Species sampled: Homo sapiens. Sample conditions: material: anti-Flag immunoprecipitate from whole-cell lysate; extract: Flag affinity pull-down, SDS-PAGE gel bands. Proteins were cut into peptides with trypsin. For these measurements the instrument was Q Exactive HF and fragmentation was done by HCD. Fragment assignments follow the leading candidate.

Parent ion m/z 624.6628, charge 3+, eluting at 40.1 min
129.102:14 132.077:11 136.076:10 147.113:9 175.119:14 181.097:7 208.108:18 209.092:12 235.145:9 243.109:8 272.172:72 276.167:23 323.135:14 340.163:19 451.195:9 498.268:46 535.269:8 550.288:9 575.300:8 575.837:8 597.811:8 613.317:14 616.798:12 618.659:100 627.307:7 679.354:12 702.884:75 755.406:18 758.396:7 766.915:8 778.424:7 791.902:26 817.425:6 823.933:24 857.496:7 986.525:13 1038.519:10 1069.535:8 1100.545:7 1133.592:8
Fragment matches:
y1 +R	175.12
y2 +P	272.17
y4 +PE	498.27
y5 +E	627.31
y6 +K	755.41
y9 +PAD	1038.52
y10^2+ +R	597.81
y12^2+ +PL	702.88
y13^2+ +Q	766.92
y14^2+ +N	823.93
b3 +QPN	340.16
y13-NH3^2+	758.40
b2-H2O	208.11
b2-NH3	209.09
b3-NH3	323.14
b4-NH3	451.20
b7-NH3	817.43
b10-NH3	1100.55
b10-H2O^2+	550.29
b12-NH3^2+	679.35
b14-H2O^2+	791.90
prec-H2O^3+	618.66
int. NQ	243.11
Best hit: QPNQPLRPADKEPEPR
Certainty: confident, 99%
Other possibilities: none
Modified residues: none; Monoisotopic mass: 1870.9650 Da; Error: +0.9 ppm; Explained intensity: 75%; Bonds covered: 10 of 15; From protein: RNA-binding protein 6 (RBM6, P78332); Position in protein: 590-605; Organism: Homo sapiens; Residues the ladder does not order: Q1-P2, P5-L6, P8-D10, P13-E14